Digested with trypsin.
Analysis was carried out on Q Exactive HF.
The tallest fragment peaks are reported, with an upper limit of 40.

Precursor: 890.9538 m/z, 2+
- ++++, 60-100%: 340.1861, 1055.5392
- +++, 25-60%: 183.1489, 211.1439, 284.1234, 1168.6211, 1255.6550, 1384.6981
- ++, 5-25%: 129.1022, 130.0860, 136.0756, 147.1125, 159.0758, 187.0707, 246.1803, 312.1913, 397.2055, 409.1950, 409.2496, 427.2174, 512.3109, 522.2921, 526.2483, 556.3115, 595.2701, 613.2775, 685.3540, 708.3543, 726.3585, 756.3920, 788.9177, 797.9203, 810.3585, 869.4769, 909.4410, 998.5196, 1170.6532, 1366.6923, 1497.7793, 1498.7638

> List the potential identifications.
DAPLESIGELAEFYVK, near certain

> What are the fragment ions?
y1-H2O+ = 129.1022, y1-NH3+ = 130.0860, immonium Y = 136.0756, y1+ = 147.1125, a2+ = 159.0758, int PL-CO = 183.1489, b2+ = 187.0707, int PL = 211.1439, y2+ = 246.1803, b3+ = 284.1234, int PLE = 340.1861, b4+ = 397.2055, int PLES = 427.2174, b5+ = 526.2483, y4+ = 556.3115, b6-H2O+ = 595.2701, b6+ = 613.2775, y5+ = 685.3540, b7-H2O+ = 708.3543, b7+ = 726.3585, y6+ = 756.3920, y14-H2O++ = 788.9177, y14++ = 797.9203, y7+ = 869.4769, y8+ = 998.5196, y9+ = 1055.5392, y10+ = 1168.6211, y11+ = 1255.6550, y12-H2O+ = 1366.6923, y12+ = 1384.6981, y13+ = 1497.7793

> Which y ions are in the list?
y1, y2, y4, y5, y6, y7, y8, y9, y10, y11, y12, y13 and y14.